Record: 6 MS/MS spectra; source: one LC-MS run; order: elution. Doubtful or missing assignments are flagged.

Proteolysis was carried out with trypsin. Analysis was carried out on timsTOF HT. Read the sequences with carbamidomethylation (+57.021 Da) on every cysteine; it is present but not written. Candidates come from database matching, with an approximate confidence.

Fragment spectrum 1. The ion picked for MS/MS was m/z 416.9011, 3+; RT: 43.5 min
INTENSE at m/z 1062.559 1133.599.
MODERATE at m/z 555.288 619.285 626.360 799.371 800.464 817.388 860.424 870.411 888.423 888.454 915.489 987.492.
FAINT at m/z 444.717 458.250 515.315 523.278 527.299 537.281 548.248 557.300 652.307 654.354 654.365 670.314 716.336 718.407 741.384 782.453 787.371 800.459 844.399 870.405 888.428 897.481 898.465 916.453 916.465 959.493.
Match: IAFDERPATVK via the M+2 peak, 99%
Intensity explained: 54%
Neutral mass: 1247.681 Da (M+2 peak)
Stretches of unproven order: E5-R6, P7-K11
Fragment matches: 515.315 is y5; 800.464 is y7; 915.489 is y8; 458.250 is y8(2+); 1062.559 is y9; 1133.599 is y10; 782.453 is y7-H2O; 897.481 is y8-H2O; 898.465 is y8-NH3; 548.248 is int. FDER

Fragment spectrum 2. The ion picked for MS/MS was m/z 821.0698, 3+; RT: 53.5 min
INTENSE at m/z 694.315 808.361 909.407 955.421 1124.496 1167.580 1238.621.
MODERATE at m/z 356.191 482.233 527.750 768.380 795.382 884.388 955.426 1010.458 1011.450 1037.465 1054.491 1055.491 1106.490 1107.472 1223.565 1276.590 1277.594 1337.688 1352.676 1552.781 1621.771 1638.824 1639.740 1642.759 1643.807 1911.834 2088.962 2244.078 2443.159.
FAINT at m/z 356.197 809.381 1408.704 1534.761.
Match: AQGVDANNNAVIAVNTTNPDGSYR, 99%
Precursor error: +10.0 ppm
Intensity explained: 73%
Neutral mass: 2460.188 Da
Cleavage: one end was not made by the enzyme
Stretches of unproven order: A1-V4, D5-N9, P19-D20, G21-R24
Fragment matches: 482.233 is y4; 694.315 is y6; 808.361 is y7; 909.407 is y8; 1010.458 is y9; 1124.496 is y10; 1223.565 is y11; 356.191 is b4; 884.388 is b9; 955.421 is b10; 1054.491 is b11; 1167.580 is b12; 1238.621 is b13; 1337.688 is b14; 1552.781 is b16; 1106.490 is y10-H2O; 1107.472 is y10-NH3; 1276.590 is y12-H2O; 1277.594 is y12-NH3; 2088.962 is y20-NH3; 2244.078 is y22-H2O; 1037.465 is b11-NH3; 1534.761 is b16-H2O

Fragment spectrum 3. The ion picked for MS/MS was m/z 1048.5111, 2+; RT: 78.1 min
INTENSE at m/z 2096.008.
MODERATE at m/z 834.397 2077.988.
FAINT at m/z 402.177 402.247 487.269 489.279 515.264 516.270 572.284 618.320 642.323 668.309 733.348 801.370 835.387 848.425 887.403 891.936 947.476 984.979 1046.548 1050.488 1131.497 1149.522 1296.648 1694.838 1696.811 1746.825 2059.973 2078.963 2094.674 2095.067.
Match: unidentified
Neutral mass: 2095.008 Da

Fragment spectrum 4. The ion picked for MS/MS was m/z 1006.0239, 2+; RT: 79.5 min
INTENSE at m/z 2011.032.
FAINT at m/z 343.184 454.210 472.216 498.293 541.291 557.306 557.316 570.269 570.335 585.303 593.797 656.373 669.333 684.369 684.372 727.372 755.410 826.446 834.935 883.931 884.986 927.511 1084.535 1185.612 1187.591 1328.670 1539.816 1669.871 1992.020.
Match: WGVELVAATPFN(+0.98)HQVDVK, 65% or WGVELVAATPFNHQ(+0.98)VDVK, 15% or anything else, 20%
The doubt is over which residue is modified.
Neutral mass: 2010.033 Da
Fragment matches, taking the likeliest candidate: 1084.535 is y9; 1539.816 is y14; 834.935 is y15(2+); 472.216 is b4; 585.303 is b5; 684.372 is b6; 755.410 is b7; 826.446 is b8; 454.210 is b4-H2O; 557.306 is a5; 656.373 is a6; 2011.032 is precursor

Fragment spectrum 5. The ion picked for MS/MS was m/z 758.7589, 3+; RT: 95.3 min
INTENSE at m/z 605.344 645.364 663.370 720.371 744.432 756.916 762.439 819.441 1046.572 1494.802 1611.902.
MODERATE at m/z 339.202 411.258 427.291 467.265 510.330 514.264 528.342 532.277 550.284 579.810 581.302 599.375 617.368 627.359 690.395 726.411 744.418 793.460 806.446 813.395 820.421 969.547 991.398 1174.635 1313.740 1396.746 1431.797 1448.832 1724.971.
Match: AYTLTLVPQLQGGLVDGM(+15.99)ILR, 90%
Precursor error: +4.2 ppm
Intensity explained: 73%
Neutral mass: 2273.255 Da
Cleavage: one end was not made by the enzyme
Stretches of unproven order: A1-T5, P8-L10, G12-L14, G17-R21
Fragment matches: 605.344 is y5; 720.371 is y6; 819.441 is y7; 1046.572 is y10; 1174.635 is y11; 756.916 is y14(2+); 1611.902 is y15; 806.446 is y15(2+); 1724.971 is y16; 550.284 is b5; 663.370 is b6; 762.439 is b7; 1494.802 is y14-H2O; 532.277 is b5-H2O; 645.364 is b6-H2O; 744.432 is b7-H2O; 969.547 is b9-H2O; 339.202 is int. PQL; 411.258 is int. TLVP; 427.291 is int. LTLV; 467.265 is int. PQLQ; 581.302 is int. PQLQGG

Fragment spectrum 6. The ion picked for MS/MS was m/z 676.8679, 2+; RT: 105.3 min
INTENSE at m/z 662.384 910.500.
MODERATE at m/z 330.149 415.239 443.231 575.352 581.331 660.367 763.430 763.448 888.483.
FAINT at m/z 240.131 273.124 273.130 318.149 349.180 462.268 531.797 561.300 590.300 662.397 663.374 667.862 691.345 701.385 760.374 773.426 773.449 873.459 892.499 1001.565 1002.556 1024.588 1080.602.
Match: (+27.99)-MLGIFTSLLSSR, 90%
Precursor error: +3.2 ppm
Intensity explained: 77%
Neutral mass: 1351.721 Da
Stretches of unproven order: M1-L2, S10-R12
Fragment matches: 349.180 is y3; 462.268 is y4; 575.352 is y5; 662.384 is y6; 763.430 is y7; 910.500 is y8; 1080.602 is y10; 273.124 is b2; 330.149 is b3; 443.231 is b4; 590.300 is b5; 691.345 is b6; 892.499 is y8-H2O; 531.797 is y10-H2O(2+); 760.374 is b7-H2O; 873.459 is b8-H2O; 415.239 is a4; 667.862 is precursor-H2O(2+)